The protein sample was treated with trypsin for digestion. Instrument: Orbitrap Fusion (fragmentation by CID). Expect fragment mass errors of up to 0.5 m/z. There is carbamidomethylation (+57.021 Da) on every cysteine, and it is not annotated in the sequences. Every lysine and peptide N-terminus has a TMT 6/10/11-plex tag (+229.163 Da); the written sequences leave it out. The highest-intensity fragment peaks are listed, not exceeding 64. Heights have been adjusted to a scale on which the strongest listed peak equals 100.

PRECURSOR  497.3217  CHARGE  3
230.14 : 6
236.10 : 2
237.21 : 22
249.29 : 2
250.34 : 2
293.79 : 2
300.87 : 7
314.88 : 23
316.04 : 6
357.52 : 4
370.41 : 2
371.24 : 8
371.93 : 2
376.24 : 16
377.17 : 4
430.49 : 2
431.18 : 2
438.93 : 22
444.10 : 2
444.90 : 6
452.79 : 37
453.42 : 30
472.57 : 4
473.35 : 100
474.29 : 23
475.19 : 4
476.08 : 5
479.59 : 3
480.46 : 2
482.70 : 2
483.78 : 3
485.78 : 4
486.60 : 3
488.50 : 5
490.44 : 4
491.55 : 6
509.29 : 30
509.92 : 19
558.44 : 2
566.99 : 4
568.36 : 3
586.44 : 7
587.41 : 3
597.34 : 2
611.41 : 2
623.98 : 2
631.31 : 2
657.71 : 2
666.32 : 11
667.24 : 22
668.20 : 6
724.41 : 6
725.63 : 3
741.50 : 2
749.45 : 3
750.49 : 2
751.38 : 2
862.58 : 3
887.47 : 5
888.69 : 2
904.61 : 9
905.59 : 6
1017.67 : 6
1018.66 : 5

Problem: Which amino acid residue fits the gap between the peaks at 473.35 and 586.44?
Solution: The gap comes to 113.09. The residue that fits is leucine or isoleucine (L/I), residue mass 113.08.

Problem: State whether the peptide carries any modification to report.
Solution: Nope.

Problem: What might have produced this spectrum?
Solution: LLERYIPK
Reliability: 98%

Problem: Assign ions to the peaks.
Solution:
m/z 237.21: y2++
m/z 371.24: b4++
m/z 376.24: y1+
m/z 377.17: y1+ M+1
m/z 452.79: b5++
m/z 453.42: y5++
m/z 473.35: y2+
m/z 474.29: y2+ M+1
m/z 586.44: y3+
m/z 587.41: y3+ M+1
m/z 741.50: b4+
m/z 749.45: y4+
m/z 750.49: y4+ M+1
m/z 904.61: b5+
m/z 1017.67: b6+
m/z 1018.66: b6+ M+1

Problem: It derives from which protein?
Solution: Ankyrin repeat domain-containing protein 31 (ANKRD31, Q8N7Z5), residues 603 to 610.